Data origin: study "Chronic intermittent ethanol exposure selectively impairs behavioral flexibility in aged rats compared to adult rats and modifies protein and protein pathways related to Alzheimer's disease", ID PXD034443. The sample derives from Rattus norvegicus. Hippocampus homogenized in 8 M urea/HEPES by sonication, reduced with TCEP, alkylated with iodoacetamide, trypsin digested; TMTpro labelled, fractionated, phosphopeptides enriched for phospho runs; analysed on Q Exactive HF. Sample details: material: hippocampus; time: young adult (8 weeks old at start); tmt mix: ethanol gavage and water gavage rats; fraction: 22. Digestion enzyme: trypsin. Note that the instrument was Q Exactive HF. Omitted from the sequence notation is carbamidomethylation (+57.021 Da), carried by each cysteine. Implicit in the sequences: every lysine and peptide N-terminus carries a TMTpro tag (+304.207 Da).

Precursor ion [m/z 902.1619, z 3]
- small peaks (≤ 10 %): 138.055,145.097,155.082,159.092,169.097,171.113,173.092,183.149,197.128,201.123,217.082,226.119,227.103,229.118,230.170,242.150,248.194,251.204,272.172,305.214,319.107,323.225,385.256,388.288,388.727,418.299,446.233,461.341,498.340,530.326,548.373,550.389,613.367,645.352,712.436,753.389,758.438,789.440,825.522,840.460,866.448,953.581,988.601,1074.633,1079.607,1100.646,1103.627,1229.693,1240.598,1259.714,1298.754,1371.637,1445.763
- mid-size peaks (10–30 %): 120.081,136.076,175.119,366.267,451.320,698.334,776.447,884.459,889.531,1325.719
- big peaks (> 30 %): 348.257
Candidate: AGETILVDGVSEEFQLVDLLPR
Conf.: confident, 99%
Mods: only the fixed ones | Molecular formula: C115[13C]7H199N27[15N]2O39 | Intensity explained: 53% | Bond coverage: 15 of 21 | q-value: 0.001 | From protein: Tenascin-R (Tnr, Q05546) | Residues: 991-1012 | Species: Rattus norvegicus | Specificity: one end was not made by the enzyme | Stretches of unproven order: A1-I5, G9-V10, S11-E12
Fragment assignments: 348.257 = a1+, 120.081 = immonium F, 776.447 = b5+, 889.531 = b6+, 175.119 = y1+, 272.172 = y2+, 305.214 = whole tag, 1445.763 = y12+, 498.340 = y4+, 1100.646 = y9+, 613.367 = y5+, 758.438 = b5-H2O+, 712.436 = y6+, 385.256 = y3+, 1229.693 = y10+, 988.601 = b7+, 825.522 = y7+, 229.118 = internal DL, 953.581 = y8+, 645.352 = b4-H2O+, 217.082 = internal SE, 201.123 = internal DL-CO, 1103.627 = b8+, 1259.714 = b10+, 242.150 = internal QL